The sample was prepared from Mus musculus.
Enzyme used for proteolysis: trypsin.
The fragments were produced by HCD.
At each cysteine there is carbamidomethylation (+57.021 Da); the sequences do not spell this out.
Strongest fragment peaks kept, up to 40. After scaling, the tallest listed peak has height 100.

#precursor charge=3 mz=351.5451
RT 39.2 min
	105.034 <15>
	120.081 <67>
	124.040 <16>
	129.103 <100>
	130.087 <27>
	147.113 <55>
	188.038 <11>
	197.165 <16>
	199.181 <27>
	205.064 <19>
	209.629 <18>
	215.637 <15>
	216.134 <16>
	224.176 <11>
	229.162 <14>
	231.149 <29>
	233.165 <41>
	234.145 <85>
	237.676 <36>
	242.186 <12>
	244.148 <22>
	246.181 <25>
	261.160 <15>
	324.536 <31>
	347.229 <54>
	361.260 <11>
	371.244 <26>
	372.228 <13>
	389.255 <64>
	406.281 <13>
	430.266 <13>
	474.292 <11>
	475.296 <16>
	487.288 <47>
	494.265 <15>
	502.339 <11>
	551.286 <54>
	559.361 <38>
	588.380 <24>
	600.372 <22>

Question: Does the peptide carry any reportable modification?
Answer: Yes. Mods: oxidation on M6.

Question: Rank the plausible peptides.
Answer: KLFIGM[Oxidation]ISK (prob. 99%)

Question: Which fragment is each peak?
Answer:
m/z 120.081: immonium F
m/z 129.103: y1-H2O
m/z 130.087: y1-NH3
m/z 147.113: y1
m/z 205.064: int. GM[Oxidation]
m/z 216.134: y2-H2O
m/z 224.176: b2-H2O
m/z 233.165: int. LF-CO
m/z 234.145: y2
m/z 242.186: b2
m/z 261.160: int. LF
m/z 347.229: y3
m/z 361.260: a3
m/z 371.244: b3-H2O
m/z 372.228: b3-NH3
m/z 389.255: b3
m/z 430.266: y4-CH4SO
m/z 487.288: y5-CH4SO
m/z 494.265: y4
m/z 502.339: b4
m/z 551.286: y5
m/z 559.361: b5
m/z 600.372: y6-CH4SO

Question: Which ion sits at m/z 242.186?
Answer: You are looking at b2 at m/z 242.186, which corresponds to the first 2 residues (KL), charge 1+.

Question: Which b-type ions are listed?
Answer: b2, b3, b4 and b5.

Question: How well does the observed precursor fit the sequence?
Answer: The calculated value is m/z 351.5439, and the resulting error is +3.3 ppm.